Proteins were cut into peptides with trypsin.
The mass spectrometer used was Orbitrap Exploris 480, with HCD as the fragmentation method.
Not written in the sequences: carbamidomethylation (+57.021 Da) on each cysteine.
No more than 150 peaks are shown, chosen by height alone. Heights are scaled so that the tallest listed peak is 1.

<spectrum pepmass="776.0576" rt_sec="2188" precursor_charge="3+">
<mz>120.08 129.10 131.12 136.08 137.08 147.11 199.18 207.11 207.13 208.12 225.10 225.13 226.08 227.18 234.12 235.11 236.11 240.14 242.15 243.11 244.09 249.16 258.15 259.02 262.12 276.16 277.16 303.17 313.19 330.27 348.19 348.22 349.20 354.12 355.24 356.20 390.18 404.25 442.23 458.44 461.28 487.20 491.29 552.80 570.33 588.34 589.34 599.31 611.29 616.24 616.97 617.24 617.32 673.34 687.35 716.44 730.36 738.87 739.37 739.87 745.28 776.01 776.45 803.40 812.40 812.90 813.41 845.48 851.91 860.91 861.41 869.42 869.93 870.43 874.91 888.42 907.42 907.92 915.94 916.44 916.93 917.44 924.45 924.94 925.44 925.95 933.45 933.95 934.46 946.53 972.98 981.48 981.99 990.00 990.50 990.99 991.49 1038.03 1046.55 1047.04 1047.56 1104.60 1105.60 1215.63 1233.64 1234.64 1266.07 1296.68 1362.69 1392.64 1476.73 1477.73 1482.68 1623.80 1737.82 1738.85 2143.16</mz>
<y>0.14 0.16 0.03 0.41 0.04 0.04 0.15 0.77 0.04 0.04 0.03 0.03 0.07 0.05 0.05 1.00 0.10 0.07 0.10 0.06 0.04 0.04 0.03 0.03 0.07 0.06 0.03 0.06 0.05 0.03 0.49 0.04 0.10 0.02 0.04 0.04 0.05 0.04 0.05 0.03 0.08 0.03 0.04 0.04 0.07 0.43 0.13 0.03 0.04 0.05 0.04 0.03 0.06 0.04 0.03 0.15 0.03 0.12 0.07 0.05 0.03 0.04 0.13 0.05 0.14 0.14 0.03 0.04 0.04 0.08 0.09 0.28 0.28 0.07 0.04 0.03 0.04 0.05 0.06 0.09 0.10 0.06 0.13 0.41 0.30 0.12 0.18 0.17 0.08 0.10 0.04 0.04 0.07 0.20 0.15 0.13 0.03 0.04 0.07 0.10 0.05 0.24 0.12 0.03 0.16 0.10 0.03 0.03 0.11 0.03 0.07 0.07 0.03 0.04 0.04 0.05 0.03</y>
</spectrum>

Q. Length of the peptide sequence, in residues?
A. Residue count: 20.

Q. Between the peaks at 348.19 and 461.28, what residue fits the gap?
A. The interval measures 113.09 and matches leucine or isoleucine (L/I), residue mass 113.08.

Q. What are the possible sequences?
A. AYLLQNFNEEGTTEKPSKEK (99%)

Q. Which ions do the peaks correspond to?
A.
imm F	120.08
y1-H2O+	129.10
imm Y	136.08
imm Y isotope	137.08
y1+	147.11
int. LL-CO	199.18
a2+	207.11
a2+ isotope	208.12
int. NE-H2O	226.08
int. LL	227.18
int. NF-CO	234.12
b2+	235.11
b2+ isotope	236.11
int. LQ	242.15
int. QN	243.11
int. NE	244.09
int. YL-CO	249.16
y2-H2O+	258.15
int. NF	262.12
y2+	276.16
int. YL	277.16
int. KPS	313.19
b3+	348.19
b3+ isotope	349.20
int. LLQ	355.24
int. LQN	356.20
int. QNF	390.18
y3+	404.25
int. EKPS	442.23
b4+	461.28
y4+	491.29
y10++	552.80
y5-H2O+	570.33
y5+	588.34
y5+ isotope	589.34
y11++	617.32
y12-NH3++	673.34
y6+	716.44
y13-NH3++	730.36
y13++	738.87
y13++ isotope	739.37
y13++ 2nd isotope	739.87
y14-H2O++	803.40
y14++	812.40
y14++ isotope	812.90
y7+	845.48
b15-H2O++	860.91
b15-H2O++ isotope	861.41
y15++	869.42
y15++ isotope	869.93
y15++ 2nd isotope	870.43
y16-H2O++	924.45
y16-NH3++	924.94
y16-NH3++ isotope	925.44
y16-NH3++ 2nd isotope	925.95
y16++	933.45
y16++ isotope	933.95
y16++ 2nd isotope	934.46
y8+	946.53
y17-NH3++	981.48
y17++	990.00
y17++ isotope	990.50
y17++ 2nd isotope	990.99
y17++ 3rd isotope	991.49
y18-NH3++	1038.03
y18++	1046.55
y18++ isotope	1047.04
y9+	1047.56
y10+	1104.60
y10+ isotope	1105.60
y11-H2O+	1215.63
y11+	1233.64
y11+ isotope	1234.64
y12+	1362.69
y13+	1476.73
y13+ isotope	1477.73
y14+	1623.80
b15+	1738.85